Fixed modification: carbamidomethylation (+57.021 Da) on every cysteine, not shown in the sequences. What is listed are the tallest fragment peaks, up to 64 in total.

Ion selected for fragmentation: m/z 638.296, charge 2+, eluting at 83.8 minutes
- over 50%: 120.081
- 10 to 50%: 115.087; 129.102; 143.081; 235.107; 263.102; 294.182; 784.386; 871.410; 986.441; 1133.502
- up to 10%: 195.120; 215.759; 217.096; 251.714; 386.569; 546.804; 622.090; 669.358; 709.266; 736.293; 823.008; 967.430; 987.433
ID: AAFDSN[Deamidated]DFIFK (0.99)
Modified residues: deamidation on N6
Share of listed intensity explained: 72%
Residues the ladder does not order: D7-I9, F10-K11
Peak assignments: y2 294.182; y5 669.358; y6 784.386; y7 871.410; y8 986.441; y9 1133.502; b2 143.081; y1-H2O 129.102; a2 115.087; int(FD-CO) 235.107; int(FD) 263.102; imm F 120.081

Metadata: Species listed for the study: Physcomitrium patens and Arabidopsis thaliana. Protease for the digest: trypsin. These spectra were measured on Q Exactive.